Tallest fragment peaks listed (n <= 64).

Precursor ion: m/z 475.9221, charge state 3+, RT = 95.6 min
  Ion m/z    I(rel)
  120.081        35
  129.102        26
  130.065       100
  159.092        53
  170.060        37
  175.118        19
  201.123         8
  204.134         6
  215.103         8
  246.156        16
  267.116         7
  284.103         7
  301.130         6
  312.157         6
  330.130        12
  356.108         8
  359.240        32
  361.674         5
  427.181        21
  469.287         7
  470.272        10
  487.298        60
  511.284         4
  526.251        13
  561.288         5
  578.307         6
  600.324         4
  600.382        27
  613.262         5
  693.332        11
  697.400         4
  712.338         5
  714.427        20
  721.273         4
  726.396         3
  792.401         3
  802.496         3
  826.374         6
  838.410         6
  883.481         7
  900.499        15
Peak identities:
immonium W 159.092
y1 175.118
b2 215.103
y2 246.156
internal-WN 301.130
internal-DPV 312.157
b3 330.130
y3 359.240
b4 427.181
y4-18 469.287
y4-17 470.272
y4 487.298
b5 526.251
y5 600.382
y6-17 697.400
b6 712.338
y6 714.427
b7 826.374
y7-17 883.481
y7 900.499
What it could be:
- VDDPVWNIQIAR (99%)
Mods: none
Elemental formula: C64H100N18O19
Explained intensity: 54%
Cleavages seen: 10 of 11
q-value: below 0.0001
Source protein: CST complex subunit STN1 (STN1, Q9H668)
Location: 155-166
Observed mass: 1424.744 Da
Stretches of unproven order: V1-D2

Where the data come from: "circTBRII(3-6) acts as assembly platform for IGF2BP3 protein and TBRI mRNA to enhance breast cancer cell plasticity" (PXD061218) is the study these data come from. The sample originates from Homo sapiens. Peptides were generated by digestion with trypsin. How were the spectra acquired? On Orbitrap Exploris 480, using HCD.